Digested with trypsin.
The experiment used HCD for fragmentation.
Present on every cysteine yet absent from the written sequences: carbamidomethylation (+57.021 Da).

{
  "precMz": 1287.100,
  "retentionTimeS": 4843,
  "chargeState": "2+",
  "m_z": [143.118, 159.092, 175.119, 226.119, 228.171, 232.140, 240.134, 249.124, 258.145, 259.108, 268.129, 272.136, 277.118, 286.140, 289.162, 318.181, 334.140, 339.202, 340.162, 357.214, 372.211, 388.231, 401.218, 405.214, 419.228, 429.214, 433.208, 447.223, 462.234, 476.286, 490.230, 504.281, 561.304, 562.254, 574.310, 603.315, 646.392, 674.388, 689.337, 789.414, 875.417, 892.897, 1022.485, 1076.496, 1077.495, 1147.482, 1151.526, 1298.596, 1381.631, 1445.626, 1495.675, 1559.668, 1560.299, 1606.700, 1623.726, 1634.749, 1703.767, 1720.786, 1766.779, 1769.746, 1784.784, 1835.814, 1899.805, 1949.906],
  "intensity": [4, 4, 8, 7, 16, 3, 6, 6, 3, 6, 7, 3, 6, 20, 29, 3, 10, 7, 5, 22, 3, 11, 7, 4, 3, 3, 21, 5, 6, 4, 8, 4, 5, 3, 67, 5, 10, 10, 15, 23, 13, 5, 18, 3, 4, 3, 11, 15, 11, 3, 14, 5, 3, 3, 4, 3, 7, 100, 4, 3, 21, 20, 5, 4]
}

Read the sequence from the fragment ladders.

Precursor m/z 1287.100, charge 2+, neutral mass 2572.185 Da.

In the y series, reading runs from the C-terminus and begins at water plus a proton (19.018):
y1 175.119: +156.101 = R
y2 232.140: +57.021 = G
y3 289.162: +57.022 = G
y4 388.231: +99.069 = V
y5 574.310: +186.079 = W
y6 689.337: +115.027 = D
y7 875.417: +186.080 = W
y8 1022.485: +147.068 = F
y9 1151.526: +129.041 = E
y10 1298.596: +147.070 = F
y11 1445.626: +147.030 = M(+15.99)
y12 1559.668: +114.042 = N
y14 1784.784: +225.116 = a gap that could be P + Q
y15 1899.805: +115.021 = D
Subtracting the last y ion from MH+: 673.39 = an open gap

b-ion series, N-terminus onward, starting at 1.007 (a proton):
b2 228.171: +227.164 = a gap that could be K + V
b3 357.214: +129.043 = E
b4 504.281: +147.067 = F
b5 561.304: +57.023 = G
b6 674.388: +113.084 = L/I
b7 789.414: +115.026 = D

Sequence with mass gaps: [227.164]EFGLD[225.116]NM(ox)FEFWDWVGGR. Mass does not tell L from I, so L stands for either.

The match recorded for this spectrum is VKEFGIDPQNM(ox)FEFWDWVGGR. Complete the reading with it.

Gap 227.164 -> VK (227.163)
Gap 225.116 -> PQ (225.111)
Total: 2572.185 Da calculated, 2572.185 Da from the precursor.

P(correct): 99%
Ion assignments: [(175.12, "y1"), (232.14, "y2"), (289.16, "y3"), (388.23, "y4"), (574.31, "y5"), (689.34, "y6"), (875.42, "y7"), (1022.49, "y8"), (1151.53, "y9"), (1298.60, "y10"), (1445.63, "y11"), (1559.67, "y12"), (1784.78, "y14"), (892.90, "y14++"), (1899.81, "y15"), (228.17, "b2"), (357.21, "b3"), (504.28, "b4"), (561.30, "b5"), (674.39, "b6"), (789.41, "b7"), (272.14, "y3-NH3"), (1381.63, "y11-CH4SO"), (1495.68, "y12-CH4SO"), (1623.73, "y13-CH4SO"), (1720.79, "y14-CH4SO"), (1766.78, "y14-H2O"), (1835.81, "y15-CH4SO"), (339.20, "b3-H2O"), (476.29, "a4"), (646.39, "a6"), (226.12, "int. PQ"), (240.13, "int. KE-H2O"), (249.12, "int. EF-CO"), (258.15, "int. KE"), (259.11, "int. EF-H2O"), (277.12, "int. EF"), (286.14, "int. GID"), (318.18, "int. FGI"), (334.14, "int. EFG"), (340.16, "int. PQN"), (405.21, "int. KEF"), (433.21, "int. FGID"), (447.22, "int. EFGI"), (462.23, "int. KEFG"), (159.09, "immonium W")]